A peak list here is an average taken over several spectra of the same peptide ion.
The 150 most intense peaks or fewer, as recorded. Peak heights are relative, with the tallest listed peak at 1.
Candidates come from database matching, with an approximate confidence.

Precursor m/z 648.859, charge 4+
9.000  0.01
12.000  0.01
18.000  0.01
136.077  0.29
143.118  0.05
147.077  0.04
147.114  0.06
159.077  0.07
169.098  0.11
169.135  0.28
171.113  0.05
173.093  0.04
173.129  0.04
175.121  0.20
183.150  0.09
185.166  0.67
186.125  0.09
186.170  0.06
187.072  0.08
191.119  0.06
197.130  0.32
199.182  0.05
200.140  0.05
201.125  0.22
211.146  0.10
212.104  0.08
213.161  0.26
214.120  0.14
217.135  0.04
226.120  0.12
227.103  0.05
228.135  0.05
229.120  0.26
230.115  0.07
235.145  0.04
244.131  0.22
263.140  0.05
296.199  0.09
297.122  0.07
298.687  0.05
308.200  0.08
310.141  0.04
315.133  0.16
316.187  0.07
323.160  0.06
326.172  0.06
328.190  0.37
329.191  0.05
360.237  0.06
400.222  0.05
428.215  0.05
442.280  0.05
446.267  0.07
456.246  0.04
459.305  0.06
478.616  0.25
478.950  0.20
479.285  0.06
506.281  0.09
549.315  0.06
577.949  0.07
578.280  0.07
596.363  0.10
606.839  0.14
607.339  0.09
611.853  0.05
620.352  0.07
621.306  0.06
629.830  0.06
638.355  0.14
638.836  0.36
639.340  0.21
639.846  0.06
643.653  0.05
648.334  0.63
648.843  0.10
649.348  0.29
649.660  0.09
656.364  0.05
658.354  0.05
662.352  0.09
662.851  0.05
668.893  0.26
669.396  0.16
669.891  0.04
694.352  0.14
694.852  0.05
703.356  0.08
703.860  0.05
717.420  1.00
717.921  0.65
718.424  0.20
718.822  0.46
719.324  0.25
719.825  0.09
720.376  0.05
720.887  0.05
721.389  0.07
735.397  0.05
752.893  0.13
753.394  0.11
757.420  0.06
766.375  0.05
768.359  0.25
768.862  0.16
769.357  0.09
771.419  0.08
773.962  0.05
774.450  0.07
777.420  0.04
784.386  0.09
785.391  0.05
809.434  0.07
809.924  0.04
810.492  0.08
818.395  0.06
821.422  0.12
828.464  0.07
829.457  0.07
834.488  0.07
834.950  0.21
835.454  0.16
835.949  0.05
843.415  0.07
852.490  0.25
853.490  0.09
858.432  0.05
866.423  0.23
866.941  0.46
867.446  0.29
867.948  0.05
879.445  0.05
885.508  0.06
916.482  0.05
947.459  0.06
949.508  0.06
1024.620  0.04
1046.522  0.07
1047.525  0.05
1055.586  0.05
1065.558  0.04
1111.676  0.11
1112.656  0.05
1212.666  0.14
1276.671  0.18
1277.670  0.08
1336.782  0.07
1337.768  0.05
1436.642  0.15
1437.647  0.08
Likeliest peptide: GEDGLAQLYVLPPQSTLTIHVGKR (almost certain)
Molecular formula: C116H190N32O35
Share of listed intensity explained: 27%
Bond coverage: 13 of 23
Protein: DNA topoisomerase 4 subunit A (parC, P0AFI2)
Taxon: Escherichia coli
Order not shown by the fragments: G1-E2, D3-L8, P13-Q14, T16-L17, T18-I19, G22-K23
Assigned peaks: 136.077 Imm-Y, 159.077 a2, 175.121 y1, 187.072 b2, 298.687 y5 2+, 308.200 int LPP, 316.187 int TLT, 360.237 y3, 442.280 y4-NH3, 446.267 y12 3+, 459.305 y4, 478.616 y13 3+, 478.950 y13 3+ M+1, 479.285 y13 3+ M+2, 596.363 y5, 611.853 y11-NH3 2+, 668.893 y12 2+, 669.396 y12 2+ M+1, 669.891 y12 2+ M+2, 717.420 y13 2+, 717.921 y13 2+ M+1, 718.424 y13 2+ M+2, 766.375 b8-H2O, 773.962 y14 2+, 774.450 y14 2+ M+1, 784.386 b8, 785.391 b8 M+1, 810.492 y7, 947.459 b9, 1024.620 y9, 1046.522 b10, 1047.525 b10 M+1, 1111.676 y10, 1336.782 y12, 1337.768 y12 M+1

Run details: Species sampled: Escherichia coli. Fragmentation type: HCD.